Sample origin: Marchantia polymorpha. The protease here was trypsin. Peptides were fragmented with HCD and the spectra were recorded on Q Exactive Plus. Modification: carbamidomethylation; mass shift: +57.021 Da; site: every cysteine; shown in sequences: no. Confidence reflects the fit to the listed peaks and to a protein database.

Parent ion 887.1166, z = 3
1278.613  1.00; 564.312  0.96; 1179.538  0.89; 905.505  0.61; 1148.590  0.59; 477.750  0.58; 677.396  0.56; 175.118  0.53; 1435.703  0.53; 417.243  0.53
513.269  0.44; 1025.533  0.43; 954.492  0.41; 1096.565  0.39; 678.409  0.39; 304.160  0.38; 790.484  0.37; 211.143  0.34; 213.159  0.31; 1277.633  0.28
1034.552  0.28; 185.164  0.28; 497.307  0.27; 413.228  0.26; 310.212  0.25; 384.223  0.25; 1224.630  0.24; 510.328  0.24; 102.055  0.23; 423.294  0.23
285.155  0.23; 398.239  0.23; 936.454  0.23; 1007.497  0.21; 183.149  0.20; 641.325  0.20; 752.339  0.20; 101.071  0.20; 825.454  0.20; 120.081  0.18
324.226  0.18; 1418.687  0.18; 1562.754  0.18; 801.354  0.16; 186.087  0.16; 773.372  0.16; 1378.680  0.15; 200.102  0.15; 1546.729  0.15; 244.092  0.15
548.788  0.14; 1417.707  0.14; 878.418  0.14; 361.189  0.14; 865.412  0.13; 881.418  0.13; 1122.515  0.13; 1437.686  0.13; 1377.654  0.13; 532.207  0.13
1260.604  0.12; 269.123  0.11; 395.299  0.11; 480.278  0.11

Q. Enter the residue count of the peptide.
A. Peptide length = 24 residues.

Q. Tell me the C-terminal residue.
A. R (arginine).

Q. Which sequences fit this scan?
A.
  IPLVSPAM[Oxidation]EAAQGTENEDLLFLER, probable

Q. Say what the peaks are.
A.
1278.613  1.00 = ?; 564.312  0.96 = y4; 1179.538  0.89 = ?; 905.505  0.61 = y7; 1148.590  0.59 = y9; 477.750  0.58 = ?; 677.396  0.56 = y5; 175.118  0.53 = y1; 1435.703  0.53 = y12; 417.243  0.53 = y3
513.269  0.44 = ?; 1025.533  0.43 = b10; 954.492  0.41 = b9; 1096.565  0.39 = b11; 678.409  0.39 = b7; 304.160  0.38 = y2; 790.484  0.37 = y6; 211.143  0.34 = b2; 213.159  0.31 = ?; 1277.633  0.28 = y10
1034.552  0.28 = y8; 185.164  0.28 = ?; 497.307  0.27 = ?; 413.228  0.26 = ?; 310.212  0.25 = internal-PLV; 384.223  0.25 = ?; 1224.630  0.24 = b12; 510.328  0.24 = b5; 102.055  0.23 = immonium E; 423.294  0.23 = b4
285.155  0.23 = ?; 398.239  0.23 = ?; 936.454  0.23 = ?; 1007.497  0.21 = ?; 183.149  0.20 = a2; 641.325  0.20 = ?; 752.339  0.20 = ?; 101.071  0.20 = immonium Q; 825.454  0.20 = b8; 120.081  0.18 = immonium F
324.226  0.18 = b3; 1418.687  0.18 = y12-NH3; 1562.754  0.18 = ?; 801.354  0.16 = ?; 186.087  0.16 = internal-QG; 773.372  0.16 = y13-H2O 2+; 1378.680  0.15 = y11; 200.102  0.15 = internal-AQ; 1546.729  0.15 = y13-NH3; 244.092  0.15 = internal-EN
548.788  0.14 = ?; 1417.707  0.14 = ?; 878.418  0.14 = ?; 361.189  0.14 = ?; 865.412  0.13 = ?; 881.418  0.13 = ?; 1122.515  0.13 = ?; 1437.686  0.13 = ?; 1377.654  0.13 = ?; 532.207  0.13 = ?
1260.604  0.12 = y10-NH3; 269.123  0.11 = ?; 395.299  0.11 = a4; 480.278  0.11 = ?
Probable second peptide in the scan: IVANVVGDAALFDEWR, 2+, precursor 887.96. Ions: b2 213.159, b4 398.239, b5 497.307, y5 752.339, y6 865.412, y7 936.454, y8 1007.497, y9 1122.515, y10 1179.538, y11 1278.613, y14 1562.754